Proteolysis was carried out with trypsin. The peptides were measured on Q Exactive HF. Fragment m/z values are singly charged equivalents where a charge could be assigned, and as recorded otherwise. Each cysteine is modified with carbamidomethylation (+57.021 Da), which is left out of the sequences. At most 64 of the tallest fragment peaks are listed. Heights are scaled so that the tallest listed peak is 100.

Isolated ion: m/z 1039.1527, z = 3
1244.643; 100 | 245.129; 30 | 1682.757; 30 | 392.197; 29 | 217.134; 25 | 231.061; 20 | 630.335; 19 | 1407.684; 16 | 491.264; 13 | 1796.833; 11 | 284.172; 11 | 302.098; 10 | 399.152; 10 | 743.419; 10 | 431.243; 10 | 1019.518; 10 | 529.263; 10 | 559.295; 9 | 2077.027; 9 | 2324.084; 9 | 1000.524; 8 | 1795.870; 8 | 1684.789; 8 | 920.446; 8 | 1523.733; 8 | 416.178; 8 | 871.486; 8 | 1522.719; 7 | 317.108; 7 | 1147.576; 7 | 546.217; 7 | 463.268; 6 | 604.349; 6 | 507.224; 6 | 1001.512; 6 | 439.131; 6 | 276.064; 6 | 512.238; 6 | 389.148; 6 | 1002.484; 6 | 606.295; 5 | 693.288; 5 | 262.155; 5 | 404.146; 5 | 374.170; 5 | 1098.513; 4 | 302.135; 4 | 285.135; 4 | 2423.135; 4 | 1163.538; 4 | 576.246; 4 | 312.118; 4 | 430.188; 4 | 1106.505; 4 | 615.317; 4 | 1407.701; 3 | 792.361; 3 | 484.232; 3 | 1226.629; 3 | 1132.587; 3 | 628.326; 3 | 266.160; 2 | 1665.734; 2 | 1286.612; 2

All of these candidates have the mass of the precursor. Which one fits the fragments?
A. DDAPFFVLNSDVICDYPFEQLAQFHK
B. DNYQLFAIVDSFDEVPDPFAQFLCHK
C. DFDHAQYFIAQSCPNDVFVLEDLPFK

A - DDAPFFVLNSDVICDYPFEQLAQFHK. b and y ion matches: 23 for A, 2 for B and 1 for C.

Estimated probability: 0.99
Ions assigned:
* 284.172 = y2
* 431.243 = y3
* 559.295 = y4
* 630.335 = y5
* 743.419 = y6
* 871.486 = y7
* 1000.524 = y8
* 1147.576 = y9
* 1244.643 = y10
* 1407.701 = y11
* 1522.719 = y12
* 1682.757 = y13
* 1795.870 = y14
* 2324.084 = y19
* 2423.135 = y20
* 1407.684 = y23^2+
* 231.061 = b2
* 302.098 = b3
* 399.152 = b4
* 546.217 = b5
* 693.288 = b6
* 792.361 = b7
* 1106.505 = b10
* 266.160 = y2-H2O
* 1226.629 = y10-H2O
* 1665.734 = y13-NH3
* 217.134 = internal PF-CO
* 245.129 = internal PF
* 276.064 = internal CD
* 285.135 = internal FH
* 302.135 = internal SDV
* 317.108 = internal NSD
* 374.170 = internal PFE
* 389.148 = internal ICD
* 392.197 = internal PFF
* 416.178 = internal NSDV
* 439.131 = internal CDY
* 484.232 = internal AQFH
* 491.264 = internal PFFV
* 604.349 = internal PFFVL
* 615.317 = internal PFEQL
* 1523.733 = y12 isotope